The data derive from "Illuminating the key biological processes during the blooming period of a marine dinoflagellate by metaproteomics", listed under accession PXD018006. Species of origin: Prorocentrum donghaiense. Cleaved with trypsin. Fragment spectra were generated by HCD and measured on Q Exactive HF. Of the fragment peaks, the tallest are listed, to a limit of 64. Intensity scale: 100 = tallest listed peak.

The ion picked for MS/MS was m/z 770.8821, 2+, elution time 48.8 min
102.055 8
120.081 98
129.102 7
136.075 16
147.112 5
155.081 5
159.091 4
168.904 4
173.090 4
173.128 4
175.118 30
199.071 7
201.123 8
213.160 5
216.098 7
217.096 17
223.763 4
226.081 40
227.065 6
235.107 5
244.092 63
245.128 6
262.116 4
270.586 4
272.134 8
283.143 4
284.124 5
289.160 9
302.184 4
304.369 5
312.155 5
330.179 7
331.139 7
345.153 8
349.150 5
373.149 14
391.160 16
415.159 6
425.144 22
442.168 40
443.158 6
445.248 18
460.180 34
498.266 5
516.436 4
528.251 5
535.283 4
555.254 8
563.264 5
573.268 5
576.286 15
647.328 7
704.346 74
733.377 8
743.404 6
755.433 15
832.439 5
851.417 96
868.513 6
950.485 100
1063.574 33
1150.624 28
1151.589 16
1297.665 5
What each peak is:
mz,ion
102.055,a1
120.081,Imm-F
173.128,internal SI-CO
175.118,y1
201.123,internal SI
213.160,internal IV
216.098,a2
217.096,internal FS-H2O
226.081,b2-H2O
227.065,b2-NH3
235.107,internal FS
244.092,b2
262.116,internal NF
272.134,y2-NH3
289.160,y2
331.139,internal NFS-H2O
349.150,internal NFS
373.149,b3-H2O
391.160,b3
445.248,y4
460.180,b4-H2O
573.268,b5-H2O
576.286,y5
647.328,y6
704.346,y7
851.417,y8
950.485,y9
1063.574,y10
1297.665,y12
Peptide call: ENFSIVFGAMGVNR
Conf.: 0.99
Modified residues: none; Molecular formula: C68H105N19O20S; Matched intensity: 72%; Source protein: Vacuolar proton pump subunit B (PCOR1329_LOCUS85538, A0ABN9YG72); Residues: 199-212; Neutral mass: 1539.750 Da; Stretches of unproven order: E1-N2, G11-V12